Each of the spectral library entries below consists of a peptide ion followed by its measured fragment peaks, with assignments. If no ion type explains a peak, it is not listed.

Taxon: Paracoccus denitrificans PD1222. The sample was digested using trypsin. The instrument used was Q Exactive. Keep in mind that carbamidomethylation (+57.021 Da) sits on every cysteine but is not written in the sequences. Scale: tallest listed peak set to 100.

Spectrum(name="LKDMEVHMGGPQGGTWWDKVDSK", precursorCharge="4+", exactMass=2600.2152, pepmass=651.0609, data=[(216.135, 14, "y2-H2O"), (234.145, 100, "y2"), (242.186, 18, "b2"), (349.172, 18, "y3"), (376.117, 18, "internal DME"), (576.339, 12, "y5"), (691.364, 31, "y6"), (787.354, 17, "y21+++"), (809.384, 19, "y15++"), (874.906, 15, "y16++"), (877.441, 41, "y7"), (1063.521, 13, "y8"), (1278.615, 12, "y11")])
Probability correct: 0.99